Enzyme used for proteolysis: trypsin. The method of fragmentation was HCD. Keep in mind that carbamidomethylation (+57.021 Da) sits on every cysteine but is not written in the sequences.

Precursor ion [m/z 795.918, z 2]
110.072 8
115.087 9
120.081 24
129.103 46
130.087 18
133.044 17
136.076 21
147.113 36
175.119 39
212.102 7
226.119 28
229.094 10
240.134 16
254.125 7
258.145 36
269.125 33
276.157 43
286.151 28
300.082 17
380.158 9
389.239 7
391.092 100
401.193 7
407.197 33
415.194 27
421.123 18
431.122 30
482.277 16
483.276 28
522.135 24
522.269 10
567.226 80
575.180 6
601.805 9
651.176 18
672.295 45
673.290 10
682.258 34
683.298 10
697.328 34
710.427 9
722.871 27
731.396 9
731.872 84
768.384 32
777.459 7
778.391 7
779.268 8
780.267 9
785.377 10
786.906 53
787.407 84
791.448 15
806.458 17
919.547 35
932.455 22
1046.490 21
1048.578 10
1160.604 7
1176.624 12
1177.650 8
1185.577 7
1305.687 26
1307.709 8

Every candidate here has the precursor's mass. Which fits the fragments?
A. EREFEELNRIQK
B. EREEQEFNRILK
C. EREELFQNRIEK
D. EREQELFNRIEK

Best fit: D
The counts of b and y ions that match are 7 for A, 9 for B, 12 for C and 17 for D.

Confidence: secure
What each peak is: 787.407 (parent-NH3++), 786.906 (parent-H2O++), 129.103 (y1-H2O), 672.295 (b5), 276.157 (y2), 258.145 (y2-H2O), 147.113 (y1), 919.547 (y7), 269.125 (b2-NH3), 286.151 (b2), 722.871 (b11++), 415.194 (b3), 1305.687 (y10), 120.081 (imm(F)), 932.455 (b7), 1046.490 (b8), 130.087 (y1-NH3), 806.458 (y6), 1176.624 (y9), 785.377 (b6), 1048.578 (y8), 601.805 (b9++), 731.396 (y11++), 389.239 (y3), 1185.577 (b9-NH3)